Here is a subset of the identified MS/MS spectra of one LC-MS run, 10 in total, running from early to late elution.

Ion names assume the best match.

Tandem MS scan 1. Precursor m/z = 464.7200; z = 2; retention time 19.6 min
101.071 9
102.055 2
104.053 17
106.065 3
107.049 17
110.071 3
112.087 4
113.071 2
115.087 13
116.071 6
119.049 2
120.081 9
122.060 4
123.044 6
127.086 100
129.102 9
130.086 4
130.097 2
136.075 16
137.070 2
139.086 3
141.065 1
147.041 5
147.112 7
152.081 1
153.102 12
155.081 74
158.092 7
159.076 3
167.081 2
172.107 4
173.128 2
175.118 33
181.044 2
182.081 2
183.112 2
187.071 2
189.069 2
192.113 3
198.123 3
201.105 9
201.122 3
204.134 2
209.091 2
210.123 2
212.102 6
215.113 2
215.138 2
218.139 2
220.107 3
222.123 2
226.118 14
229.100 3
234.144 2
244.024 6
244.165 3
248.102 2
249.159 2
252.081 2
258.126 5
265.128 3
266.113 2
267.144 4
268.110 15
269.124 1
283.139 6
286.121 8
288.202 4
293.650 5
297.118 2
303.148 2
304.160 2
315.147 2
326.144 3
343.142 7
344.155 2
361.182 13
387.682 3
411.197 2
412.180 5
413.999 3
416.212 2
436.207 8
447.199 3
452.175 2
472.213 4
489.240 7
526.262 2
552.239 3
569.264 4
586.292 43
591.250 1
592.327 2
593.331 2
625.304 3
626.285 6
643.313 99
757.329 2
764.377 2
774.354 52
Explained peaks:
m/z 175.118: y1
m/z 304.160: y2
m/z 361.182: y3
m/z 489.240: y4
m/z 586.292: y5
m/z 293.650: y5^2
m/z 643.313: y6
m/z 774.354: y7
m/z 387.682: y7^2
m/z 436.207: y8^2
m/z 155.081: b2
m/z 286.121: b3
m/z 343.142: b4
m/z 158.092: y1-NH3
m/z 344.155: y3-NH3
m/z 472.213: y4-NH3
m/z 569.264: y5-NH3
m/z 625.304: y6-H2O
m/z 626.285: y6-NH3
m/z 757.329: y7-NH3
m/z 137.070: b2-H2O
m/z 268.110: b3-H2O
m/z 127.086: a2
m/z 258.126: a3
m/z 315.147: a4
m/z 159.076: internal GE-CO
m/z 187.071: internal GE
m/z 189.069: internal MG
m/z 198.123: internal PQ-CO
m/z 201.105: internal PM-CO
m/z 226.118: internal PQ
m/z 229.100: internal PM
m/z 283.139: internal GPQ
m/z 412.180: internal PQGE
m/z 101.071: imm. Q
m/z 102.055: imm. E
m/z 104.053: imm. M
m/z 112.087: imm. R-NH3
Possible sequences:
- GPMGPQGER (high)

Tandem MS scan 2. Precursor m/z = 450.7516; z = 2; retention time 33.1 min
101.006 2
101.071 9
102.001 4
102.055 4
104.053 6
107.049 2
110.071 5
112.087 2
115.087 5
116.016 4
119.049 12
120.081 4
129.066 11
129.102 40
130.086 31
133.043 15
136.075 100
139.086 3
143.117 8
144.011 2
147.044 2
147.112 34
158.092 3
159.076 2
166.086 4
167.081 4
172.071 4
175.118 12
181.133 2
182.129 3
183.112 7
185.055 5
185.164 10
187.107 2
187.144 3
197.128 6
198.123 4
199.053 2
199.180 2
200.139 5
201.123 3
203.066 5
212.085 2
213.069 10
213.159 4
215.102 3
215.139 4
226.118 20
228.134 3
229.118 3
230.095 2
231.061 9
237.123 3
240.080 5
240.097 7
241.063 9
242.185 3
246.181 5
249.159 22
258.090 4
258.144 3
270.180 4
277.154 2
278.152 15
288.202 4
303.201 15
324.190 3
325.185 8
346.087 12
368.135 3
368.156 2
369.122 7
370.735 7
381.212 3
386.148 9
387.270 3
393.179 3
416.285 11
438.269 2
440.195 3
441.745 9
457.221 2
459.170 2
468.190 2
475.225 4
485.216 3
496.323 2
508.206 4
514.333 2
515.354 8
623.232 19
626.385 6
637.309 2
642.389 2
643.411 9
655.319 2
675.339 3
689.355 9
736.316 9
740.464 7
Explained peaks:
m/z 147.112: y1
m/z 246.181: y2
m/z 303.201: y3
m/z 416.285: y4
m/z 515.354: y5
m/z 643.411: y6
m/z 740.464: y7
m/z 370.735: y7^2
m/z 258.090: b2
m/z 386.148: b3
m/z 485.216: b4
m/z 655.319: b6
m/z 129.102: y1-H2O
m/z 130.086: y1-NH3
m/z 626.385: y6-NH3
m/z 240.080: b2-H2O
m/z 368.135: b3-H2O
m/z 369.122: b3-NH3
m/z 468.190: b4-NH3
m/z 637.309: b6-H2O
m/z 133.043: a1
m/z 230.095: a2
m/z 457.221: a4
m/z 441.745: precursor-H2O^2
m/z 270.180: internal VIG
m/z 325.185: internal PQV
m/z 438.269: internal PQVI
m/z 101.071: imm. Q
Possible sequences:
- C[Carbamidomethyl]PQVIGVK (high)
Likely also present: YLDDDMK [z=2] - b2 277.154, y2 278.152, y3 393.179, y4 508.206, y5 623.232, y6 736.316

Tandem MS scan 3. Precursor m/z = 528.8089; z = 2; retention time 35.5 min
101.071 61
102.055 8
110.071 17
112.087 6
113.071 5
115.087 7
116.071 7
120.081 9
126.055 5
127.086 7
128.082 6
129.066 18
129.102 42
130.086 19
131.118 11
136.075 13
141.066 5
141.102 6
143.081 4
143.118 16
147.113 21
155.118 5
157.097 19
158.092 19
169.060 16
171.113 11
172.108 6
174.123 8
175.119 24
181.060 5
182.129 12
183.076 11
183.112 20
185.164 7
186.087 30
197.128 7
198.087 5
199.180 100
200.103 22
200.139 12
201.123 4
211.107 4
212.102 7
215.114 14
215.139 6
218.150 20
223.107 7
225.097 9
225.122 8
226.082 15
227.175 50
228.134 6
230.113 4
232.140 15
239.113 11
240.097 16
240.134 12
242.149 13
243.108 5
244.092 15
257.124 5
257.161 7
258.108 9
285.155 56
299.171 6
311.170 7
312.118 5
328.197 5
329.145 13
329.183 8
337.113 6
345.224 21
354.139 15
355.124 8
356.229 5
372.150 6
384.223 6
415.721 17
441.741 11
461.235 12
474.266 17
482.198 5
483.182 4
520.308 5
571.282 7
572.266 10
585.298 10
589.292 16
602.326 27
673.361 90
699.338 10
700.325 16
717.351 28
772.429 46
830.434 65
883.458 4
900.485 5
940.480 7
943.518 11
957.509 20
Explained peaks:
m/z 147.113: y1
m/z 218.150: y2
m/z 461.235: y4
m/z 589.292: y5
m/z 717.351: y6
m/z 830.434: y7
m/z 415.721: y7^2
m/z 943.518: y8
m/z 227.175: b2
m/z 129.102: y1-H2O
m/z 130.086: y1-NH3
m/z 200.139: y2-H2O
m/z 201.123: y2-NH3
m/z 329.183: y3-H2O
m/z 571.282: y5-H2O
m/z 572.266: y5-NH3
m/z 699.338: y6-H2O
m/z 700.325: y6-NH3
m/z 199.180: a2
m/z 354.139: internal QNE-H2O
m/z 372.150: internal QNE
m/z 101.071: imm. Q
m/z 102.055: imm. E
Possible sequences:
- LLLQQNEAK (fairly high)
Likely also present: VGQVAQELGR [z=2] - b2 157.097, y1 175.119, y2 232.140, b3 285.155, y3 345.224, b4 384.223, y4 474.266, y5 602.326, y6 673.361, y7 772.429, y8 900.485, y9 957.509

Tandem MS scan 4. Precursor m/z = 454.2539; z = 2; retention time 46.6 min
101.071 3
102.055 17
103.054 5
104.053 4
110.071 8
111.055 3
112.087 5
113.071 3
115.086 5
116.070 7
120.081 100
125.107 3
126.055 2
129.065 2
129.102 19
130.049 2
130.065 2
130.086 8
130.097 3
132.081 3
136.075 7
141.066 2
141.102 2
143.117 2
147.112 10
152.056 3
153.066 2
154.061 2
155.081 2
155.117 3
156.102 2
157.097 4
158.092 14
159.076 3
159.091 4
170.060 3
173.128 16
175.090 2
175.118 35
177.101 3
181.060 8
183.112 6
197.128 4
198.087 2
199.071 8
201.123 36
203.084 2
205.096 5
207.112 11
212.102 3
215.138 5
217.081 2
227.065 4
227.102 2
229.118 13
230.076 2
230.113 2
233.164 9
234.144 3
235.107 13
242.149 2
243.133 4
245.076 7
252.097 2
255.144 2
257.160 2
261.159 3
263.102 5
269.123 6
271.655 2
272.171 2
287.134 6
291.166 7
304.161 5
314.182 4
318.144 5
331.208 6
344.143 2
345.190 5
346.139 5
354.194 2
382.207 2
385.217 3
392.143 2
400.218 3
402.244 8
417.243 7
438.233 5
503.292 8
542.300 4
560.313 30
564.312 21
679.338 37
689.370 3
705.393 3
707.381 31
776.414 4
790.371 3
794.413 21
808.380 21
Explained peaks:
m/z 175.118: y1
m/z 331.208: y3
m/z 402.244: y4
m/z 503.292: y5
m/z 560.313: y6
m/z 707.381: y7
m/z 354.194: y7^2
m/z 794.413: y8
m/z 201.123: b2
m/z 158.092: y1-NH3
m/z 257.160: y2-NH3
m/z 314.182: y3-NH3
m/z 385.217: y4-NH3
m/z 542.300: y6-H2O
m/z 271.655: y6-H2O^2
m/z 689.370: y7-H2O
m/z 345.190: y7-H2O^2
m/z 183.112: b2-H2O
m/z 173.128: a2
m/z 101.071: internal AG-CO
m/z 129.065: internal AG
m/z 129.102: internal GV-CO
m/z 141.066: internal GT-H2O
m/z 157.097: internal GV
m/z 159.076: internal GT
m/z 177.101: internal FG-CO
m/z 205.096: internal FG
m/z 207.112: internal SF-CO
m/z 212.102: internal GTA-H2O
m/z 230.113: internal GTA
m/z 235.107: internal SF
m/z 287.134: internal GTAG
m/z 112.087: imm. R-NH3
m/z 120.081: imm. F
Possible sequences:
- LSFGTAGVR (high)

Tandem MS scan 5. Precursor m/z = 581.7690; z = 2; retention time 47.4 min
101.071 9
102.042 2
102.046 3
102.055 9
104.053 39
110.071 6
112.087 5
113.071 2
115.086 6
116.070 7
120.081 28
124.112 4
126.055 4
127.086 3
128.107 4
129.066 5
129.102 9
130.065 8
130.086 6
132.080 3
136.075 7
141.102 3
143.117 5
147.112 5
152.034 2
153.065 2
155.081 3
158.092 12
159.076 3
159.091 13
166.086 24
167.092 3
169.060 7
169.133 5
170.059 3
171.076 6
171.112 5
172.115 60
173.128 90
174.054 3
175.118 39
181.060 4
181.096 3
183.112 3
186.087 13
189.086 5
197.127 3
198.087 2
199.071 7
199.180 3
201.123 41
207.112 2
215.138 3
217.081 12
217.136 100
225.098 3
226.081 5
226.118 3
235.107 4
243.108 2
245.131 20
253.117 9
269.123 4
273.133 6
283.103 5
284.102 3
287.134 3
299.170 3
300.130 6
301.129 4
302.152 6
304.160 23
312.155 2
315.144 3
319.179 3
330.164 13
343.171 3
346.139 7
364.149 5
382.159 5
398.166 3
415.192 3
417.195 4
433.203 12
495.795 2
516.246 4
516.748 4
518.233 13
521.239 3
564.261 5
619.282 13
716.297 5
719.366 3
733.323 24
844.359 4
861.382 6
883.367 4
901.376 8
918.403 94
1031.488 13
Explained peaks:
m/z 175.118: y1
m/z 304.160: y2
m/z 433.203: y3
m/z 619.282: y4
m/z 733.323: y5
m/z 861.382: y6
m/z 918.403: y7
m/z 1031.488: y8
m/z 516.246: y8^2
m/z 245.131: b2
m/z 302.152: b3
m/z 158.092: y1-NH3
m/z 287.134: y2-NH3
m/z 415.192: y3-H2O
m/z 716.297: y5-NH3
m/z 844.359: y6-NH3
m/z 901.376: y7-NH3
m/z 217.136: a2
m/z 143.117: internal LG-CO
m/z 171.112: internal LG
m/z 186.087: internal GQ
m/z 243.108: internal QN
m/z 273.133: internal NW-CO
m/z 299.170: internal LGQ
m/z 300.130: internal GQN
m/z 301.129: internal NW
m/z 101.071: imm. Q
m/z 102.055: imm. E
m/z 104.053: imm. M
m/z 112.087: imm. R-NH3
m/z 159.091: imm. W
m/z 516.748: y8^2 13C
Possible sequences:
- MLGQNWEER (high)

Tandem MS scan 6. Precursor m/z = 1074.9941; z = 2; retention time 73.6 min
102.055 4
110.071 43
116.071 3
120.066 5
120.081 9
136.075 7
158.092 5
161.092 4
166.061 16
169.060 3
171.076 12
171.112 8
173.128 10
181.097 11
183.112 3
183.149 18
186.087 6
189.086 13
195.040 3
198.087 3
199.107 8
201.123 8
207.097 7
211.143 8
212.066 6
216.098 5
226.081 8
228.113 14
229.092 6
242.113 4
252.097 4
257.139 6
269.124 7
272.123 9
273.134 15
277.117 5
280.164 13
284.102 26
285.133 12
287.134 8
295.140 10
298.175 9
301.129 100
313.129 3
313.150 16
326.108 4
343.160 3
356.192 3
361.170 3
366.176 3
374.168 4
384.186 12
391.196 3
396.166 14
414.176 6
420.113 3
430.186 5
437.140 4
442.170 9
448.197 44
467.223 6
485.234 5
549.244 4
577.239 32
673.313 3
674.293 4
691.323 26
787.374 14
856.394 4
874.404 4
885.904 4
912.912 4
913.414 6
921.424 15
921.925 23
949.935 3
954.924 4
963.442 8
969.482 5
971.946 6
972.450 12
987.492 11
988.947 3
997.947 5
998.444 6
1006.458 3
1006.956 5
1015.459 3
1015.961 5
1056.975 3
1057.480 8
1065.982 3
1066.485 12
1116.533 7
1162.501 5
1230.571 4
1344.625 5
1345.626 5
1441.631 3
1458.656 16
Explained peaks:
m/z 120.066: y1
m/z 207.097: y2
m/z 691.323: y7
m/z 1162.501: y11
m/z 301.129: b2
m/z 448.197: b3
m/z 577.239: b4
m/z 674.293: b5
m/z 787.374: b6
m/z 874.404: b7
m/z 987.492: b8
m/z 1116.533: b9
m/z 1230.571: b10
m/z 1344.625: b11
m/z 1458.656: b12
m/z 885.904: b15^2
m/z 921.424: b16^2
m/z 971.946: b17^2
m/z 1015.459: b18^2
m/z 102.055: y1-H2O
m/z 189.086: y2-H2O
m/z 361.170: y4-H2O
m/z 673.313: y7-H2O
m/z 430.186: b3-H2O
m/z 856.394: b7-H2O
m/z 969.482: b8-H2O
m/z 1441.631: b12-NH3
m/z 912.912: b16-NH3^2
m/z 963.442: b17-NH3^2
m/z 1006.458: b18-H2O^2
m/z 1006.956: b18-NH3^2
m/z 273.134: a2
m/z 549.244: a4
m/z 1065.982: precursor-H2O^2
m/z 1066.485: precursor-NH3^2
m/z 158.092: internal NA-CO
m/z 171.112: internal PT-CO
m/z 173.128: internal IS-CO
m/z 181.097: internal PT-H2O
m/z 183.112: internal IS-H2O
m/z 183.149: internal PI-CO
m/z 186.087: internal NA
m/z 198.087: internal TN-H2O
m/z 199.107: internal PT
m/z 201.123: internal IS
m/z 211.143: internal PI
m/z 216.098: internal TN
m/z 229.092: internal NN
m/z 257.139: internal HF-CO
m/z 269.124: internal TNA-H2O
m/z 277.117: internal FE
m/z 280.164: internal PIS-H2O
m/z 285.133: internal HF
m/z 287.134: internal TNA
m/z 295.140: internal NPT-H2O
m/z 298.175: internal PIS
m/z 313.150: internal NPT
m/z 374.168: internal FEP
m/z 384.186: internal PTNA
m/z 396.166: internal HFE-H2O
m/z 414.176: internal HFE
m/z 485.234: internal PTNAT
m/z 110.071: imm. H
m/z 120.081: imm. F
m/z 136.075: imm. Y
m/z 913.414: b16-NH3^2 13C
m/z 921.925: b16^2 13C
m/z 972.450: b17^2 13C
m/z 1015.961: b18^2 13C
m/z 1345.626: b11 13C
Possible sequences:
- YHFEPISIENNNPTNATST (high)

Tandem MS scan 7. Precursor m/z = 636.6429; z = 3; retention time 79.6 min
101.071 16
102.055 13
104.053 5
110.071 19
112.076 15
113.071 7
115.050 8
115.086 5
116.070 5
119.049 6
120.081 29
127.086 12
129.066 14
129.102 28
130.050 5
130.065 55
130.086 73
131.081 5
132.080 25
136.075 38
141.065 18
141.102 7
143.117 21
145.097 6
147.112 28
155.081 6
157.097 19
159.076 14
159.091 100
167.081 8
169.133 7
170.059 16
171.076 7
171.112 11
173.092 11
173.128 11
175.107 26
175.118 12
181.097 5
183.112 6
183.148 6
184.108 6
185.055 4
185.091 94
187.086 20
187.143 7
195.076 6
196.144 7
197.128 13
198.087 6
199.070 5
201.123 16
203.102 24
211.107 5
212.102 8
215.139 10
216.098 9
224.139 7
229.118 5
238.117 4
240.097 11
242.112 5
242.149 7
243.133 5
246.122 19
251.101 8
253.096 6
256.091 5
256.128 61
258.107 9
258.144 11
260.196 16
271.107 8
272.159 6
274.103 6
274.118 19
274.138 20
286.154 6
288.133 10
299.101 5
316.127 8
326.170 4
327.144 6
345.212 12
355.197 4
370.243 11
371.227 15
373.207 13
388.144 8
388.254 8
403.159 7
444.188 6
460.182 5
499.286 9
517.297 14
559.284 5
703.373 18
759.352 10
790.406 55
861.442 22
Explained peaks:
m/z 147.112: y1
m/z 260.196: y2
m/z 388.254: y3
m/z 517.297: y4
m/z 703.373: y5
m/z 790.406: y6
m/z 861.442: y7
m/z 203.102: b2
m/z 274.138: b3
m/z 373.207: b4
m/z 559.284: b5
m/z 129.102: y1-H2O
m/z 130.086: y1-NH3
m/z 370.243: y3-H2O
m/z 371.227: y3-NH3
m/z 499.286: y4-H2O
m/z 759.352: y13-H2O^2
m/z 185.091: b2-H2O
m/z 256.128: b3-H2O
m/z 355.197: b4-H2O
m/z 175.107: a2
m/z 345.212: a4
m/z 131.081: internal TG-CO
m/z 141.065: internal TG-H2O
m/z 143.117: internal AV-CO
m/z 145.097: internal TA-CO
m/z 155.081: internal TA-H2O
m/z 159.076: internal TG
m/z 171.112: internal AV
m/z 173.092: internal TA
m/z 198.087: internal NT-H2O
m/z 216.098: internal NT
m/z 240.097: internal EQ-H2O
m/z 242.149: internal QL
m/z 246.122: internal SW-CO
m/z 256.091: internal TGD-H2O
m/z 258.107: internal EQ
m/z 272.159: internal TAV
m/z 274.103: internal TGD
m/z 274.118: internal SW
m/z 286.154: internal VW
m/z 288.133: internal WT
m/z 316.127: internal WE
m/z 388.144: internal TGDN
m/z 403.159: internal SWE
m/z 444.188: internal WEQ
m/z 460.182: internal WTGD
m/z 101.071: imm. Q
m/z 102.055: imm. E
m/z 159.091: imm. W
Possible sequences:
- TTAVWTGDNTASWEQLK (high)

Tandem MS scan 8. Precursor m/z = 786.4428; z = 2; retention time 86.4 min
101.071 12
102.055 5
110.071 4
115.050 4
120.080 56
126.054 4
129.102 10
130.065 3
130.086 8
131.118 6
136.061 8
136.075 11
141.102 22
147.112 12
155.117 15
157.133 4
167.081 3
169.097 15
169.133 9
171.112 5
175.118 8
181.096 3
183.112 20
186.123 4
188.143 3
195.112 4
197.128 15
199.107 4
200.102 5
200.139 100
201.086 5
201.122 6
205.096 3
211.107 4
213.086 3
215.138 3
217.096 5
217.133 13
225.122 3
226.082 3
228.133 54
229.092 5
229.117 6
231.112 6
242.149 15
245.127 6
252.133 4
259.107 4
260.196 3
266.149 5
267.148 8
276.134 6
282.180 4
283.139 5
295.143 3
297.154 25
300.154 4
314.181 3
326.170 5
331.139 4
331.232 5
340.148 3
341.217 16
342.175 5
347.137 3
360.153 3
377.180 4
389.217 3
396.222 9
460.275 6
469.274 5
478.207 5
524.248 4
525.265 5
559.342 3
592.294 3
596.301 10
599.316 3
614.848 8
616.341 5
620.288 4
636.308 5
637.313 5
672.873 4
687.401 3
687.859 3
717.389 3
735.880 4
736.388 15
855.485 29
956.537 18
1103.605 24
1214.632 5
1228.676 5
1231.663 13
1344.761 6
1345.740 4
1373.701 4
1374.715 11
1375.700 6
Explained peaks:
m/z 147.112: y1
m/z 260.196: y2
m/z 331.232: y3
m/z 460.275: y4
m/z 559.342: y5
m/z 687.401: y6
m/z 855.485: y8
m/z 956.537: y9
m/z 1103.605: y10
m/z 1231.663: y11
m/z 672.873: y12^2
m/z 228.133: b2
m/z 341.217: b3
m/z 469.274: b4
m/z 616.341: b5
m/z 717.389: b6
m/z 129.102: y1-H2O
m/z 130.086: y1-NH3
m/z 1214.632: y11-NH3
m/z 211.107: b2-NH3
m/z 599.316: b5-NH3
m/z 200.139: a2
m/z 141.102: internal PA-CO
m/z 169.097: internal PA
m/z 171.112: internal TP-CO
m/z 181.096: internal TP-H2O
m/z 199.107: internal TP
m/z 200.102: internal AQ
m/z 201.086: internal EA
m/z 201.122: internal VE-CO
m/z 229.117: internal VE
m/z 242.149: internal IQ
m/z 276.134: internal QF
m/z 297.154: internal PAQ
m/z 300.154: internal VEA
m/z 377.180: internal QFT
m/z 389.217: internal IQF
m/z 396.222: internal PAQV
m/z 525.265: internal PAQVE
m/z 596.301: internal PAQVEA
m/z 101.071: imm. Q
m/z 102.055: imm. E
m/z 120.080: imm. F
Possible sequences:
- NIIQFTPAQVEAIK (high)

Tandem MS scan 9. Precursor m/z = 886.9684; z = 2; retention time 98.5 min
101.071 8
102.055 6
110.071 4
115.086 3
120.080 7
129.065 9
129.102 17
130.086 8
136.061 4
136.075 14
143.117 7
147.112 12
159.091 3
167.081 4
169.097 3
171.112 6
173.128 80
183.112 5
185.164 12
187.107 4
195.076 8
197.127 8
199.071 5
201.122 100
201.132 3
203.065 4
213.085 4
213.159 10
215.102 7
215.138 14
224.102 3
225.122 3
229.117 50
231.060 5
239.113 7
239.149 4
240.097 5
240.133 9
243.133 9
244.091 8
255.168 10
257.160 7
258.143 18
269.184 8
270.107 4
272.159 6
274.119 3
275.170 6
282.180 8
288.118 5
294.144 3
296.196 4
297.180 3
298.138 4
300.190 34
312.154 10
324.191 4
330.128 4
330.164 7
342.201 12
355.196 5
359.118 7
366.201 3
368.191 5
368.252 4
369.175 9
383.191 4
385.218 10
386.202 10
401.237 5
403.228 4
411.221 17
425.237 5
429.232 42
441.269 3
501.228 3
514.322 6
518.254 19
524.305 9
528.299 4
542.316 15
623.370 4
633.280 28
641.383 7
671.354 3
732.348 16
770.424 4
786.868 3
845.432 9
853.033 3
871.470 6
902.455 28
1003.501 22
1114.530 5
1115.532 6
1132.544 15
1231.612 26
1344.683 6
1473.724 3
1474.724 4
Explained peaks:
m/z 147.112: y1
m/z 275.170: y2
m/z 403.228: y3
m/z 518.254: y4
m/z 633.280: y5
m/z 732.348: y6
m/z 845.432: y7
m/z 902.455: y8
m/z 1003.501: y9
m/z 1132.544: y10
m/z 1231.612: y11
m/z 1344.683: y12
m/z 1473.724: y13
m/z 201.122: b2
m/z 300.190: b3
m/z 429.232: b4
m/z 542.316: b5
m/z 641.383: b6
m/z 770.424: b7
m/z 871.470: b8
m/z 129.102: y1-H2O
m/z 130.086: y1-NH3
m/z 257.160: y2-H2O
m/z 258.143: y2-NH3
m/z 385.218: y3-H2O
m/z 386.202: y3-NH3
m/z 501.228: y4-NH3
m/z 1114.530: y10-H2O
m/z 183.112: b2-H2O
m/z 282.180: b3-H2O
m/z 411.221: b4-H2O
m/z 524.305: b5-H2O
m/z 623.370: b6-H2O
m/z 173.128: a2
m/z 401.237: a4
m/z 514.322: a5
m/z 143.117: internal GL-CO
m/z 171.112: internal GL
m/z 185.164: internal LV-CO
m/z 187.107: internal VD-CO
m/z 203.065: internal DD-CO
m/z 213.159: internal LV
m/z 215.102: internal VD
m/z 215.138: internal EI-CO
m/z 225.122: internal EI-H2O
m/z 229.117: internal VE
m/z 231.060: internal DD
m/z 243.133: internal EI
m/z 244.091: internal DQ
m/z 270.107: internal ETG-H2O
m/z 272.159: internal TGL
m/z 288.118: internal ETG
m/z 312.154: internal VET-H2O
m/z 324.191: internal LVE-H2O
m/z 330.128: internal VDD
m/z 330.164: internal VET
m/z 342.201: internal LVE
m/z 359.118: internal DDQ
m/z 441.269: internal VEIV
m/z 101.071: imm. Q
m/z 102.055: imm. E
m/z 1115.532: y10-H2O 13C
m/z 1474.724: y13 13C
Possible sequences:
- SLVEIVETGLVDDQQK (high)

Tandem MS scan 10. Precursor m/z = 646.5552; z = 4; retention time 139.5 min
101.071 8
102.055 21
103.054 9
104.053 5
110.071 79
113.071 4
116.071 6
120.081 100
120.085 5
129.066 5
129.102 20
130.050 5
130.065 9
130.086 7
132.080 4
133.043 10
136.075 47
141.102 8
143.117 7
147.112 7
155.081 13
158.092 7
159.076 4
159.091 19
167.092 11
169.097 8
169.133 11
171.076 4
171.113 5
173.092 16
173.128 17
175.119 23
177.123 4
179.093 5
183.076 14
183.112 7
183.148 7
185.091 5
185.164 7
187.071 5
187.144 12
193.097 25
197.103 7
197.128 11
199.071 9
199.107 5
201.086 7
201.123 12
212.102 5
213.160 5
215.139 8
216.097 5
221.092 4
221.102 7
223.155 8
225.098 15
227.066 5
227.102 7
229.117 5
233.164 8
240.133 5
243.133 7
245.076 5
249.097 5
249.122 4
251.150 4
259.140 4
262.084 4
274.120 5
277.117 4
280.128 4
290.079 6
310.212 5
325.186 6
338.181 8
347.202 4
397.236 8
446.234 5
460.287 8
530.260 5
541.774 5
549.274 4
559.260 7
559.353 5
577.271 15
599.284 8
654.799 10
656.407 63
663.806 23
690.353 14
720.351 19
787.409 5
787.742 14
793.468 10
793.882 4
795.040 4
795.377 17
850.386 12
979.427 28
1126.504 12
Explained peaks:
m/z 175.119: y1
m/z 347.202: y3
m/z 460.287: y4
m/z 559.353: y5
m/z 656.407: y6
m/z 793.468: y7
m/z 397.236: y7^2
m/z 541.774: y9^2
m/z 599.284: y10^2
m/z 663.806: y11^2
m/z 720.351: y12^2
m/z 793.882: y13^2
m/z 795.040: y20^3
m/z 201.086: b2
m/z 158.092: y1-NH3
m/z 259.140: y2-NH3
m/z 654.799: y11-H2O^2
m/z 183.076: b2-H2O
m/z 577.271: b6-H2O
m/z 690.353: b7-H2O
m/z 850.386: b8-H2O
m/z 979.427: b9-H2O
m/z 1126.504: b10-H2O
m/z 102.055: a1
m/z 173.092: a2
m/z 101.071: internal AG-CO
m/z 129.066: internal AG
m/z 143.117: internal GL-CO
m/z 169.133: internal PV-CO
m/z 171.113: internal GL
m/z 173.128: internal LS-CO
m/z 183.112: internal LS-H2O
m/z 185.164: internal VL-CO
m/z 197.103: internal SH-CO
m/z 197.128: internal PV
m/z 201.123: internal LS
m/z 213.160: internal VL
m/z 215.139: internal IE-CO
m/z 223.155: internal HL-CO
m/z 225.098: internal SH
m/z 227.066: internal ED-H2O
m/z 243.133: internal IE
m/z 245.076: internal ED
m/z 249.122: internal EF-CO
m/z 251.150: internal HL
m/z 262.084: internal C[Carbamidomethyl]E-CO
m/z 274.120: internal LC[Carbamidomethyl]
m/z 277.117: internal EF
m/z 290.079: internal C[Carbamidomethyl]E
m/z 310.212: internal PVL
m/z 338.181: internal LSH
m/z 110.071: imm. H
m/z 120.081: imm. F
m/z 133.043: imm. C(cam)
Possible sequences:
- EAGLSHLC[Carbamidomethyl]EFIEDC[Carbamidomethyl]EHPVLATR (high)

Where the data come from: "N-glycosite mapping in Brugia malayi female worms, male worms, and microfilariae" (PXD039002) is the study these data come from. Biological source: Brugia malayi. Experimental condition: material: microfilariae; time: microfilariae; treatment: PNGase F deglycosylation in 18O water; extract: total tryptic peptides (no enrichment). Enzyme: trypsin. Instrument: Q Exactive, HCD.